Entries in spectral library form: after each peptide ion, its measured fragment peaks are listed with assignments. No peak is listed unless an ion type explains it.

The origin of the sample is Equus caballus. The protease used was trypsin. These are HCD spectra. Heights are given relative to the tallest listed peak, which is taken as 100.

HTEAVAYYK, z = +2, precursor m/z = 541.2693
1) m/z: 147.113 ab: 100 assignment: y1
2) m/z: 211.118 ab: 13 assignment: a2
3) m/z: 221.103 ab: 10 assignment: b2-H2O
4) m/z: 231.097 ab: 10 assignment: int(TE)
5) m/z: 239.114 ab: 67 assignment: b2
6) m/z: 282.146 ab: 8 assignment: int(EAV-H2O)
7) m/z: 292.165 ab: 13 assignment: y2-H2O
8) m/z: 300.153 ab: 8 assignment: int(EAV)
9) m/z: 302.137 ab: 14 assignment: int(TEA)
10) m/z: 310.177 ab: 77 assignment: y2
11) m/z: 421.184 ab: 10 assignment: b4-H2O
12) m/z: 439.193 ab: 28 assignment: b4
13) m/z: 473.238 ab: 33 assignment: y3
14) m/z: 520.252 ab: 15 assignment: b5-H2O
15) m/z: 532.261 ab: 14 assignment: precursor-H2O²⁺
16) m/z: 538.263 ab: 47 assignment: b5
17) m/z: 544.279 ab: 30 assignment: y4
18) m/z: 581.306 ab: 12 assignment: a6
19) m/z: 591.289 ab: 65 assignment: b6-H2O
20) m/z: 609.301 ab: 79 assignment: b6
21) m/z: 714.388 ab: 10 assignment: y6
22) m/z: 744.366 ab: 12 assignment: a7
23) m/z: 754.348 ab: 51 assignment: b7-H2O
24) m/z: 772.365 ab: 29 assignment: b7
25) m/z: 843.426 ab: 11 assignment: y7
26) m/z: 944.467 ab: 13 assignment: y8
Confidence in the match: secure